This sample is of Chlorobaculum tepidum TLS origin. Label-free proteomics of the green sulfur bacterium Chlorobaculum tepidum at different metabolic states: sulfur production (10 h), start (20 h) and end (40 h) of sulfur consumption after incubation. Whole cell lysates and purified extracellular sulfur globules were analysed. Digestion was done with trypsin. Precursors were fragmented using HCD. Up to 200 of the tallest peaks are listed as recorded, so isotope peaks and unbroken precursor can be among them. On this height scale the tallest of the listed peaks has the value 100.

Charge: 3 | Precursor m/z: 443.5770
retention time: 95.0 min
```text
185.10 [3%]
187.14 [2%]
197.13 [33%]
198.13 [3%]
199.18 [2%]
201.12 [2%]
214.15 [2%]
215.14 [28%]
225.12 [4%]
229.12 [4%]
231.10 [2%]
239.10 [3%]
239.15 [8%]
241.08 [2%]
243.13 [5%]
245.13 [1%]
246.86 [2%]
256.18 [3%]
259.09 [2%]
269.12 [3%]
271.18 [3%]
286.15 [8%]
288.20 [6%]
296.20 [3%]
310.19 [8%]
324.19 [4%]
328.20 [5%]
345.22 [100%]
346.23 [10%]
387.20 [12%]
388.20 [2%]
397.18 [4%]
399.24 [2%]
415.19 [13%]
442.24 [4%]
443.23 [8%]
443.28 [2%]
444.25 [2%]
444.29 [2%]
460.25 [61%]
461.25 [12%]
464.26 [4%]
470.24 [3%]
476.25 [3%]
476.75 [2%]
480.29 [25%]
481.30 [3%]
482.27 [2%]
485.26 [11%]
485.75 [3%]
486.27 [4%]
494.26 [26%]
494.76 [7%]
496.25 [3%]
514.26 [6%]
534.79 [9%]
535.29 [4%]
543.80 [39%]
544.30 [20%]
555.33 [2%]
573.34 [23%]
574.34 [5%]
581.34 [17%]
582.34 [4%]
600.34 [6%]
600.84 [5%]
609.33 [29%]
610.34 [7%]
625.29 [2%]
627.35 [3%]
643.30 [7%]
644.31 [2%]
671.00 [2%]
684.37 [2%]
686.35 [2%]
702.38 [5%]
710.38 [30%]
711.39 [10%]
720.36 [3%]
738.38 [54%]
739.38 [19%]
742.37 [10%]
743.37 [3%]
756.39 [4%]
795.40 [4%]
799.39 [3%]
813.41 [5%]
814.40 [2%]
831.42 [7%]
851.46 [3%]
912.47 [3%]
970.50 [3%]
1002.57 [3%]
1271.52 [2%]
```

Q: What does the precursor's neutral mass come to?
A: Take the m/z, subtract 1.00728, multiply what remains by 3, and you get 1327.709 Da.

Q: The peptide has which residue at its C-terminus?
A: Arginine, i.e. R.

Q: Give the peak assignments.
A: y2 +LR at 288.20; y3 +G at 345.22; y4 +D at 460.25; y5 +L at 573.34; y6 +E at 702.38; y7 +E at 831.42; y8++ +R at 494.26; y9++ +V at 543.80; y10++ +I at 600.34; b2 +EI at 243.13; b5 +VRE at 627.35; b6 +E at 756.39; y2-NH3 at 271.18; y3-NH3 at 328.20; y4-H2O at 442.24; y5-H2O at 555.33; y6-H2O at 684.37; y7-H2O at 813.41; y7-NH3 at 814.40; y8-NH3 at 970.50; y8-H2O++ at 485.26; y8-NH3++ at 485.75; y9-H2O++ at 534.79; b2-H2O at 225.12; b3-H2O at 324.19; b4-H2O at 480.29; b5-H2O at 609.33; b6-H2O at 738.38; b7-H2O at 851.46; a2 at 215.14; int. LD-CO at 201.12; int. LD at 229.12; int. EE-CO at 231.10; int. EE-H2O at 241.08; int. VR at 256.18; int. EE at 259.09; int. RE at 286.15; int. REE-H2O at 397.18; int. REE at 415.19; int. VREE at 514.26; y3 isotope at 346.23; y4 isotope at 461.25; b4-H2O isotope at 481.30; y8++ isotope at 494.76; y9-H2O++ isotope at 535.29; y9++ isotope at 544.30; y5 isotope at 574.34; y10++ isotope at 600.84; b5-H2O isotope at 610.34; b6-H2O isotope at 739.38

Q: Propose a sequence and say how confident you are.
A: EIVREELDGLR 99%

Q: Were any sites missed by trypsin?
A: 1 altogether: after R4.

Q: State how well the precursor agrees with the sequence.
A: The deviation from the calculated m/z of 443.5771 is -0.3 ppm.

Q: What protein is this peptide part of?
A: Glutamate synthase, small subunit (gltD-1, Q8KF59), residues 189 to 199.

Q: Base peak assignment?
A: The peak at m/z 345.22 belongs to y3, i.e. the last 3 residues (GLR), charge 1+.